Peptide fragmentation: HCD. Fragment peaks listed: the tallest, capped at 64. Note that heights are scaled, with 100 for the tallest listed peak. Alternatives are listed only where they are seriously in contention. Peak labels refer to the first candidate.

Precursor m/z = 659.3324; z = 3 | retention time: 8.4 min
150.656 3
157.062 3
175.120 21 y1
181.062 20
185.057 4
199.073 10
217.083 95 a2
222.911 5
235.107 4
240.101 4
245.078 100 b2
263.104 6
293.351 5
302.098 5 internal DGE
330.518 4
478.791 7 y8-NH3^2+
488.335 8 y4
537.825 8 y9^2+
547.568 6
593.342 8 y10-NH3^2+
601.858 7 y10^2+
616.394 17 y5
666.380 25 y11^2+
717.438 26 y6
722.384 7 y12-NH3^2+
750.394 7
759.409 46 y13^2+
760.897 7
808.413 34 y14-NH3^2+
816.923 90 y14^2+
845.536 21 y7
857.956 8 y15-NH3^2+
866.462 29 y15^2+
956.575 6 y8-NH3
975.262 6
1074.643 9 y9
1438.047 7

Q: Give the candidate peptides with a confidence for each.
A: DEVDGEEQTQKTQGKKR
Probability: 99%
Other possibilities: none

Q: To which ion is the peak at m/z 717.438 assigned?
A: m/z 717.438 = y6; the last 6 residues (TQGKKR), charge 1+.